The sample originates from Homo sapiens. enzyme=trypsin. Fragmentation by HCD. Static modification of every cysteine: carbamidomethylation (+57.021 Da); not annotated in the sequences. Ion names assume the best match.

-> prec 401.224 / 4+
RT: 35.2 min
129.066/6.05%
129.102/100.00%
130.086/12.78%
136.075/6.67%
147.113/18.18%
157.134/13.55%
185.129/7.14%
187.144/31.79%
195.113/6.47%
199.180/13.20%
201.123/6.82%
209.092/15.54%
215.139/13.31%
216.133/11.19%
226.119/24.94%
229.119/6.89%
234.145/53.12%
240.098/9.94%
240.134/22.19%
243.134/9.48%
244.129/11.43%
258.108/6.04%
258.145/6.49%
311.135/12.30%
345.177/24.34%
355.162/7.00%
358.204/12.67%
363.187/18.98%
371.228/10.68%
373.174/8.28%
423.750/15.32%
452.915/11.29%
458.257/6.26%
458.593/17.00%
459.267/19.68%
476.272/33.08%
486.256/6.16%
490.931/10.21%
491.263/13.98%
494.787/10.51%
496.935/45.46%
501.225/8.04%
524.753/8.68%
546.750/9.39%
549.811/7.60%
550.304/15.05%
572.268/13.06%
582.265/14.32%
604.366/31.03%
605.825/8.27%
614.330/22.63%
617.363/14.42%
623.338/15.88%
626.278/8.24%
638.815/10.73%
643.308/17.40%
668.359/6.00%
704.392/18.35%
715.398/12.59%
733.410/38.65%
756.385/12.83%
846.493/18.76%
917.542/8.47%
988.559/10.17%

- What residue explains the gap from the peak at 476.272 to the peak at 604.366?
  Observed difference: 128.094. Matching residue: lysine (K). Residue mass: 128.095.

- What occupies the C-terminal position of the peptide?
  It is lysine (K).

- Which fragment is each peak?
  129.10 [y1-H2O] | 130.09 [y1-NH3] | 147.11 [y1] | 157.13 [internal-AL-CO] | 185.13 [internal-AL] | 201.12 [a2] | 215.14 [internal-LE-CO] | 216.13 [y2-H2O] | 229.12 [b2] | 234.15 [y2] | 240.10 [internal-EQ-H2O] | 240.13 [internal-KE-H2O] | 243.13 [internal-LE] | 244.13 [internal-DK] | 258.11 [internal-EQ] | 258.15 [internal-KE] | 345.18 [y3-H2O] | 355.16 [internal-DKE-H2O] | 358.20 [y6-H2O^2] | 363.19 [y3] | 371.23 [internal-LEK] | 373.17 [internal-DKE] | 423.75 [y7^2] | 458.26 [y4-H2O] | 458.59 [y12^3] | 459.27 [y8^2] | 476.27 [y4] | 486.26 [b4] | 494.79 [y9^2] | 496.94 [y13^3] | 549.81 [y10-H2O^2] | 550.30 [y10-NH3^2] | 604.37 [y5] | 614.33 [y11-H2O^2] | 623.34 [y11^2] | 715.40 [y6-H2O] | 733.41 [y6] | 756.39 [b7] | 846.49 [y7] | 988.56 [y9]

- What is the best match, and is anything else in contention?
  LDKEQAALEKIESK 99%

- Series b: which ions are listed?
  b2, b4 and b7.

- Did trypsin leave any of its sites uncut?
  2 missed, following K3 and K10.